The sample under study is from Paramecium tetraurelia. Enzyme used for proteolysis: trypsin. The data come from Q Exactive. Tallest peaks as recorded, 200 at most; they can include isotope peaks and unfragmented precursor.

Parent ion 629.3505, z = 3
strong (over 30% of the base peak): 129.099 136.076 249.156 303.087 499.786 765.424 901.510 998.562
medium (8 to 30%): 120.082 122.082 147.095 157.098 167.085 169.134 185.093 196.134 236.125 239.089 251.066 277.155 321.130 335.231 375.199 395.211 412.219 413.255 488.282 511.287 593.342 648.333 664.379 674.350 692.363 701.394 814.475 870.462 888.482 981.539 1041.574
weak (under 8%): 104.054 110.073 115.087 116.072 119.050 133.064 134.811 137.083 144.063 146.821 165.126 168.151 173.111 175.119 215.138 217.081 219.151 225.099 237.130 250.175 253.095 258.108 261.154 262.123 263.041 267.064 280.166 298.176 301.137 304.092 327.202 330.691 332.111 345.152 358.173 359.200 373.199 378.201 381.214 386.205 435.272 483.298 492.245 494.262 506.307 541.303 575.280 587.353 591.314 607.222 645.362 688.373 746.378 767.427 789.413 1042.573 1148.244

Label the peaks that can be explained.
261.154 [y3 +GGK], 375.199 [y4 +N], 488.282 [y5 +I], 587.353 [y6 +V], 701.394 [y7 +N], 814.475 [y8 +L], 901.510 [y9 +S], 998.562 [y10 +P], 499.786 [y10 2+], 217.081 [b2 +TD], 492.245 [b4 +KF], 591.314 [b5 +V], 692.363 [b6 +T], 789.413 [b7 +P], 395.211 [b7 2+], 888.482 [b8 +V], 870.462 [b17 2+], 358.173 [y4-NH3], 981.539 [y10-NH3], 674.350 [b6-H2O], 386.205 [b7-H2O 2+], 280.166 [VTP-H2O internal], 298.176 [VTP internal], 327.202 [LNV internal], 381.214 [PVPS internal], 412.219 [PSLN internal], 511.287 [PSLNV internal], 120.082 [immonium F]

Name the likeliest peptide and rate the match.
TDKFVTPVPSLNVINGGK
Certainty: secure, 99%

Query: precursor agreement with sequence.
Theoretical m/z 629.3509; mass error -0.7 ppm.